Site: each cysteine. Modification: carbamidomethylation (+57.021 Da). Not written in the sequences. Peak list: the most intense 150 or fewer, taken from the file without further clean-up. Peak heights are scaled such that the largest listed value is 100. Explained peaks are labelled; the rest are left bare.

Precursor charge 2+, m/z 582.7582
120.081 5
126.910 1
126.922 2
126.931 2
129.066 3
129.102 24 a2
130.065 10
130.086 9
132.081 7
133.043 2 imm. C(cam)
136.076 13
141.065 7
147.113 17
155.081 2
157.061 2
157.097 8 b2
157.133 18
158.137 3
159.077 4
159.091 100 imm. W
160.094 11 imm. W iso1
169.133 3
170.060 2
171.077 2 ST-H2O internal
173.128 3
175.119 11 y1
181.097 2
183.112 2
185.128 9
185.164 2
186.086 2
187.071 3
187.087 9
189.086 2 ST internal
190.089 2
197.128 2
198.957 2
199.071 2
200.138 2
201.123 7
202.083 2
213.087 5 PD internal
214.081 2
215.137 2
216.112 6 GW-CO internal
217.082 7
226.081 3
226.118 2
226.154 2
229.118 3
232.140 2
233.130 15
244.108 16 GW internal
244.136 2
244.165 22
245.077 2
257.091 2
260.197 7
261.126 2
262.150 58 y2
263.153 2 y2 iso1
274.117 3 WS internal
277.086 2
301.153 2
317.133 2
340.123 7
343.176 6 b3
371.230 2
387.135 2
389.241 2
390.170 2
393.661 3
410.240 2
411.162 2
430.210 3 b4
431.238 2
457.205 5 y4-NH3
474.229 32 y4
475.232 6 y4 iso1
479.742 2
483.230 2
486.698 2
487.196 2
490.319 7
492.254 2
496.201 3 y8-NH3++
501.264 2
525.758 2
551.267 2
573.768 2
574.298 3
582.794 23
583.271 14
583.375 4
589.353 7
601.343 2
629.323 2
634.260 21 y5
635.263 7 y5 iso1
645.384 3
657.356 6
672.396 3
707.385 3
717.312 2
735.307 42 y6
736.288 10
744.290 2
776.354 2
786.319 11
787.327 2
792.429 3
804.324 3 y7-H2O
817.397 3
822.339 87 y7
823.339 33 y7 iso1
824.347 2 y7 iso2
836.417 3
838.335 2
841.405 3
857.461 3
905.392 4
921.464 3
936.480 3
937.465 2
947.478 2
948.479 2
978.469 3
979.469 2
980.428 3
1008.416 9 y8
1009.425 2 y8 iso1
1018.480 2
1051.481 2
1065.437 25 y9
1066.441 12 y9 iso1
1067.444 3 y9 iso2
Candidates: {"VGWSTCPDSR": "high, 99%"}
Modifications: only the fixed ones
Elemental formula: C48H73N15O17S
Calculated monoisotopic mass: 1163.5030 Da
Precursor mass error: -1.0 ppm
Explained intensity: 56%
Bond coverage: 8 of 9
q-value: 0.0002

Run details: The protease used was trypsin. Which fragmentation method? HCD.